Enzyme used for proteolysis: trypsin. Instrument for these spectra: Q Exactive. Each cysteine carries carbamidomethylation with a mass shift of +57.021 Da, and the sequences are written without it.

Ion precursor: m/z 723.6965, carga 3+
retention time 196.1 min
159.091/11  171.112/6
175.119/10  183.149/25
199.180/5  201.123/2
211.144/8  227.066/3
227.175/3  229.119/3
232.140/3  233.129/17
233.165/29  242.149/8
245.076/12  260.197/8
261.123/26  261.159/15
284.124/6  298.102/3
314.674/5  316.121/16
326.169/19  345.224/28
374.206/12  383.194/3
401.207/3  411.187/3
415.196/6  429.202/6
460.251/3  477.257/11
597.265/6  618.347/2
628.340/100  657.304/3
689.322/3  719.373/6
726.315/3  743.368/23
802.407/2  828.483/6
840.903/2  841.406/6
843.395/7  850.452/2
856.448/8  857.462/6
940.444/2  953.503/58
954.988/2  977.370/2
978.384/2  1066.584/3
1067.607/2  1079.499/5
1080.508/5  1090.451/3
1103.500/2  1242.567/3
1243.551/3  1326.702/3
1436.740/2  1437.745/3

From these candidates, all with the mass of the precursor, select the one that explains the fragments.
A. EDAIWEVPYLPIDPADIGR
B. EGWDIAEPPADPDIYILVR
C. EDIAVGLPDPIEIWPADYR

A, peptide EDAIWEVPYLPIDPADIGR. Matched b and y ions stand at 17 for A, 1 for B and 3 for C.

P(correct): 99%
Assigned peaks:
628.340,y6
953.503,y9
345.224,y3
261.123,internal PY
183.149,internal LP-28
743.368,y7
326.169,internal EVP
233.129,internal PY-28
374.206,internal PYL
245.076,b2
159.091,imm W
477.257,y9(2+)
175.119,y1
856.448,y8
211.144,internal LP
843.395,b7
597.265,b5-18
429.202,b4
284.124,internal DPA
415.196,internal WEV
171.112,internal IG
314.674,y6(2+)
411.187,b4-18
229.119,internal EV
298.102,b3-18
1326.702,y12
460.251,y4
1066.584,y10
726.315,b6-18
232.140,y2
227.066,b2-18
201.123,internal EV-28
940.444,b8
1103.500,b9